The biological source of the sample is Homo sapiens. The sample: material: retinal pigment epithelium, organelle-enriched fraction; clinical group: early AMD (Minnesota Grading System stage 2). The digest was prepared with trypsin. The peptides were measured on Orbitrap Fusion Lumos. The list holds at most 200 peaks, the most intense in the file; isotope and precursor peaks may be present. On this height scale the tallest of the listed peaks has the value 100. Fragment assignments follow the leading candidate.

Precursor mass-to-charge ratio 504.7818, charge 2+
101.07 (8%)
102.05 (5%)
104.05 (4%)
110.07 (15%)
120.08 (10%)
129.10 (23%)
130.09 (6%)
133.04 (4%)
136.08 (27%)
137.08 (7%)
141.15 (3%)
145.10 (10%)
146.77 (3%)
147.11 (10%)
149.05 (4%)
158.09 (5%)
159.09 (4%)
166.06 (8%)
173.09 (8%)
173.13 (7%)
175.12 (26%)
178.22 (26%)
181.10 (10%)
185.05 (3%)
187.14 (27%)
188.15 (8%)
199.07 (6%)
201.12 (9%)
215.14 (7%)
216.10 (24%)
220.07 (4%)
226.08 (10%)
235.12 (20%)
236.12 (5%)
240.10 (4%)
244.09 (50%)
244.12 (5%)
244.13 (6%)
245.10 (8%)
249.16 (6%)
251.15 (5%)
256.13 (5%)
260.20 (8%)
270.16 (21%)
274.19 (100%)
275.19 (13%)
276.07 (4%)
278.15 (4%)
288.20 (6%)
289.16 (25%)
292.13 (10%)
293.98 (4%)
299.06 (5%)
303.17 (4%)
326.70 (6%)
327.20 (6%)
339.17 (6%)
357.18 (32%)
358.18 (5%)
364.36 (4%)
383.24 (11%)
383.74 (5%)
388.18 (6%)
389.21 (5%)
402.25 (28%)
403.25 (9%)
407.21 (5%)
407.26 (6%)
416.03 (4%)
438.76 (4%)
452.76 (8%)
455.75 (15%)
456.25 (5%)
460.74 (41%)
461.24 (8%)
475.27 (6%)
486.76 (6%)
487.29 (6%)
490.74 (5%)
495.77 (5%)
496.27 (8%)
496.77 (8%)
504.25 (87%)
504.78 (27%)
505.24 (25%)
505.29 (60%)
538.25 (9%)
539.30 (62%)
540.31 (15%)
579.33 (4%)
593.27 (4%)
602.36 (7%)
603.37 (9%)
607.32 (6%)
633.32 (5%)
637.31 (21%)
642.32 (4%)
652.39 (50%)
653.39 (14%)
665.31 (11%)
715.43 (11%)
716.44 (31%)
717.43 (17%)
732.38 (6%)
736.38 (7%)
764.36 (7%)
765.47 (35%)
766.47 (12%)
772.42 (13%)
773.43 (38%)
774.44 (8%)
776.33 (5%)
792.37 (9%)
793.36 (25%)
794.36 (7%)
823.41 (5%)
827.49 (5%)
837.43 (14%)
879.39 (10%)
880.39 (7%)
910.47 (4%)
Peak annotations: {"539.30": "y5", "244.09": "b2", "652.39": "y6", "765.47": "y7", "357.18": "b3", "402.25": "y4", "504.78": "precursor++", "175.12": "y1", "289.16": "y3", "216.10": "a2", "270.16": "y5++", "110.07": "imm H", "540.31": "y5 iso1", "653.39": "y6 iso1", "766.47": "y7 iso1", "383.24": "y7++", "226.08": "b2-H2O", "403.25": "y4 iso1", "496.77": "precursor-NH3++ iso1", "496.27": "precursor-NH3++", "245.10": "b2 iso1", "607.32": "b5", "339.17": "b3-H2O", "326.70": "y6++", "102.05": "imm E", "158.09": "y1-NH3", "358.18": "b3 iso1", "389.21": "b7++", "383.74": "y7++ iso1", "438.76": "y8-H2O++"}
Best candidate: NELLHLGGR (99%)
Mods: none | Mass error: -2.2 ppm | Explained intensity: 33% | Cleavages seen: 7 of 8 | From protein: Superkiller complex protein 3 (SKIC3, Q6PGP7) | Precursor neutral mass: 1007.549 Da | Residues the ladder does not order: N1-E2